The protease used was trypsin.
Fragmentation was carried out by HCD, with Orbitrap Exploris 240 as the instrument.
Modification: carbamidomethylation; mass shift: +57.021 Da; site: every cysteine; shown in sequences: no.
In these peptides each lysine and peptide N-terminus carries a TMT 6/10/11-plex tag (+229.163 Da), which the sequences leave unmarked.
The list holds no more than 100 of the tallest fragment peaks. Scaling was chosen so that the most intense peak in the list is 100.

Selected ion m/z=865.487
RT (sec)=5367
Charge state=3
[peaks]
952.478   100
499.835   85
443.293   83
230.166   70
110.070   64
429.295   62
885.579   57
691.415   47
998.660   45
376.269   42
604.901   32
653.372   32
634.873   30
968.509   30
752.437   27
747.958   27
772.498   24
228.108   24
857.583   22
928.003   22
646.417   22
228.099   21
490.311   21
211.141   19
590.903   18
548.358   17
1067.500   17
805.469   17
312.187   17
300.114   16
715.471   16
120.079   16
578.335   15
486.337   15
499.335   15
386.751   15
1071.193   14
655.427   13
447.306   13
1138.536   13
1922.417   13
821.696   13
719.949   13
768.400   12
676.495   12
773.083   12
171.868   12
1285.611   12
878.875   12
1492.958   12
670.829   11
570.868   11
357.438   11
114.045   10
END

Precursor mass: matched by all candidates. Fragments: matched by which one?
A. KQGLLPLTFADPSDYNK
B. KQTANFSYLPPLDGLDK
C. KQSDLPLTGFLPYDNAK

KQGLLPLTFADPSDYNK, option A.

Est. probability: 99%
Interpreted peaks: {"376.269": "y1", "490.311": "y2", "653.372": "y3", "768.400": "y4", "952.478": "y6", "1067.500": "y7", "1138.536": "y8", "1285.611": "y9", "715.471": "b2", "772.498": "b3", "386.751": "b3++", "885.579": "b4", "443.293": "b4++", "998.660": "b5", "499.835": "b5++", "548.358": "b6++", "604.901": "b7++", "655.427": "b8++", "646.417": "b8-H2O++", "719.949": "b9-H2O++", "857.583": "a4", "211.141": "int(LP)", "300.114": "int(DPS)", "312.187": "int(PLT)", "120.079": "imm F", "230.166": "cleaved tag"}